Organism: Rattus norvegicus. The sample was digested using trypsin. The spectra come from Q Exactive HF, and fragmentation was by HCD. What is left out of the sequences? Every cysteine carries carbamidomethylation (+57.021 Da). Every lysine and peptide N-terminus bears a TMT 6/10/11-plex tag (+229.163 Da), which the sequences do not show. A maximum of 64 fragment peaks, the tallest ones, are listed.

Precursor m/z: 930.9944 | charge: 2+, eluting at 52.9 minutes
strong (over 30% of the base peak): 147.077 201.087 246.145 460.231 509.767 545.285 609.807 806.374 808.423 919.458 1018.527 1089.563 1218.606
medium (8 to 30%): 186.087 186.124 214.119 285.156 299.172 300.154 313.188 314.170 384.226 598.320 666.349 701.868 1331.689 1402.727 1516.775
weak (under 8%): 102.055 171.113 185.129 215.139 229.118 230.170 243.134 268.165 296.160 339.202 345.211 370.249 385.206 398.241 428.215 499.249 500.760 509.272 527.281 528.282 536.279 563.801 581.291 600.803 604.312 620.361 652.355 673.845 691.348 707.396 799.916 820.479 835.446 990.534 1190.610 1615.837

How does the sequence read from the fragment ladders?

The precursor, m/z 930.9944 with charge state 2+, has neutral mass 1859.974 Da.

y-ion series, C-terminus onward, starting at 19.018 (water plus a proton):
y1 147.077: +128.059 = Q
y2 246.145: +99.068 = V
y3 345.211: +99.066 = V
Spacing between the final y ion and MH+: 1515.77 = an unresolved gap

b ladder from the N-terminus, baseline proton = 1.007:
b(n) 604.312: +603.305 = an unresolved gap
b(n) 691.348: +87.036 = S
b(n) 806.374: +115.026 = D
b(n) 919.458: +113.084 = L/I
b(n) 1018.527: +99.069 = V
b(n) 1089.563: +71.036 = A
b(n) 1218.606: +129.043 = E
b(n) 1331.689: +113.083 = L/I
b(n) 1402.727: +71.038 = A
b(n) 1516.775: +114.048 = N
b(n) 1615.837: +99.062 = V
Last b ion to whole peptide (MH+, less water): 227.13 = a gap that could be A + R, or L/I + N, or Q + V

What the steps support is {603.305}SDLVAELANVVQ; they leave the rest open. Mass does not tell L from I, so L stands for either.

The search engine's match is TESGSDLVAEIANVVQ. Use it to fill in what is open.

(+229.16)-TESG weighs 603.307, for the gap of 603.305.
The peptide's calculated mass is 1859.968 Da.

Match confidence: 99%
Interpreted peaks: 102.06 immonium E, 147.08 y1, 171.11 internal VA, 185.13 internal IA, 186.09 internal AN, 186.12 internal NV-CO, 201.09 internal AE, 214.12 internal NV, 215.14 internal EI-CO, 229.12 y2-NH3, 230.17 whole tag, 243.13 internal EI, 246.15 y2, 285.16 internal ANV, 296.16 internal AEI-H2O, 299.17 internal IAN, 300.15 internal VAE, 313.19 internal NVV, 314.17 internal AEI, 345.21 y3, 384.23 internal ANVV, 385.21 internal AEIA, 398.24 internal IANV, 428.22 internal EIAN, 604.31 b4, 691.35 b5, 806.37 b6, 919.46 b7, 990.53 a8, 1018.53 b8, 1089.56 b9, 1190.61 a10, 1218.61 b10, 1331.69 b11, 1402.73 b12, 1516.78 b13, 1615.84 b14